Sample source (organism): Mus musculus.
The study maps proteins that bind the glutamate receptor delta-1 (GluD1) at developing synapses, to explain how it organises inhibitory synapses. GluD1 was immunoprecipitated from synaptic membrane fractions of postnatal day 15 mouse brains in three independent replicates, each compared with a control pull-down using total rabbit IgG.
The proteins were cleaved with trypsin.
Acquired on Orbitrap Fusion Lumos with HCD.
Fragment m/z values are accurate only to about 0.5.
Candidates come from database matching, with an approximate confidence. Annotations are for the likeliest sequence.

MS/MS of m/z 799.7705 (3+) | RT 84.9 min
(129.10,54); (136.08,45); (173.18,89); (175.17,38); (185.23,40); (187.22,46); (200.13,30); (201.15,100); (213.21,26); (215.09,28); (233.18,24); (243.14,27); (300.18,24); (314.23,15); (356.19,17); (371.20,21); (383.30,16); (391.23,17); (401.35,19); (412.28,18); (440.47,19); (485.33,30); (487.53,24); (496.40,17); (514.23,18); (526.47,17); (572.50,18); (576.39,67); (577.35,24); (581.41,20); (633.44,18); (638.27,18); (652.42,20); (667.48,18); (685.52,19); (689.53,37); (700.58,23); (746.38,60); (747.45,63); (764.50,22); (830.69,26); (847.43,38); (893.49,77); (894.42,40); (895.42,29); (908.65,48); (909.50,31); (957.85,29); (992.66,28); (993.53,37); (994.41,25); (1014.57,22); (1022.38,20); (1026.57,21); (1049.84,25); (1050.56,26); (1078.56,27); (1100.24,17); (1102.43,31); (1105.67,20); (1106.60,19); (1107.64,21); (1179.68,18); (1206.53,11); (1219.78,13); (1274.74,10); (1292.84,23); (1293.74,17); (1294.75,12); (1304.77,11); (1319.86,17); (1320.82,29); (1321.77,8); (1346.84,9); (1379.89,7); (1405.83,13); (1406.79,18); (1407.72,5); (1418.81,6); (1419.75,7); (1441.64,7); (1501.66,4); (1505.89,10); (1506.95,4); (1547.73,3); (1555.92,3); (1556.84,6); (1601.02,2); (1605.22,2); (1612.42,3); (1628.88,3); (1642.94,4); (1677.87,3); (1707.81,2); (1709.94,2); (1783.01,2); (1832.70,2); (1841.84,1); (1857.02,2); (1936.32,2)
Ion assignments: 201.15 = b2, 173.18 = a2, 893.49 = y8, 576.39 = y5, 746.38 = y7, 894.42 = y8 iso1, 175.17 = y1, 689.53 = y6, 992.66 = y9, 1078.56 = b10, 1050.56 = a10, 1049.84 = y19^2, 577.35 = y5 iso1, 300.18 = b3, 1292.84 = b12, 371.20 = y3-NH3, 1105.67 = y10, 581.41 = b11-H2O^2, 401.35 = b4, 1179.68 = b11, 1293.74 = b12 iso1, 1319.86 = y12, 383.30 = b4-H2O, 1405.83 = b13, 1274.74 = b12-H2O, 1418.81 = y13, 1555.92 = y14
Sequences that fit:
1) SLVTSEPQHVTLIVFGIGMVNR (99%)
Modifications: none
Molecular formula: C107H177N29O31S
Calculated monoisotopic mass: 2396.2886 Da
Precursor mass error: +0.4 ppm
Observed mass: 2396.290 Da
Stretches of unproven order: S1-L2, S5-Q8, G18-N21